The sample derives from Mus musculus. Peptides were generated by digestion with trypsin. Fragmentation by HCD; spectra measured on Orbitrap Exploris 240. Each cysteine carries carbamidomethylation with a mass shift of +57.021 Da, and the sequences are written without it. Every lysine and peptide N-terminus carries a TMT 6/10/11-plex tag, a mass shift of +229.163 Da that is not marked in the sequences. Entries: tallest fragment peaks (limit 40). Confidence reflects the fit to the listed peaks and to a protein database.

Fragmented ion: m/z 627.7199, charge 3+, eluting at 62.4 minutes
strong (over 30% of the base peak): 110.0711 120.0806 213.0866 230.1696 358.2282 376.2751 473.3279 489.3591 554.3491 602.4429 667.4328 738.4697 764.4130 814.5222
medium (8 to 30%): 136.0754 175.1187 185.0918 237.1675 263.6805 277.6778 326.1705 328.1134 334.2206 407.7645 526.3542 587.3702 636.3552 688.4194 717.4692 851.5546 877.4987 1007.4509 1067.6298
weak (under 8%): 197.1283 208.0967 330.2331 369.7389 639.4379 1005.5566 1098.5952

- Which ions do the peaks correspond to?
  y1+ +K at 376.28; y2+ +I at 489.36; y3+ +I at 602.44; y4+ +D at 717.47; y5+ +P at 814.52; y5++ at 407.76; b1+ +Q at 358.23; b3+ +PV at 554.35; b4+ +L at 667.43; b5+ +A at 738.47; b6+ +I at 851.55; b8+ +TD at 1067.63; a1+ at 330.23; a3+ at 526.35; a4+ at 639.44; internal DP-CO at 185.09; internal PV at 197.13; internal DP at 213.09; internal PDI at 326.17; internal DPD at 328.11; intact tag at 230.17

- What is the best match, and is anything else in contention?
  QPVLAITDPDIIK
Probability correct: 99%
Next best: none found

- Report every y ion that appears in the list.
  y1, y2, y3, y4 and y5.

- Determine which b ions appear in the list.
  b1, b3, b4, b5, b6 and b8.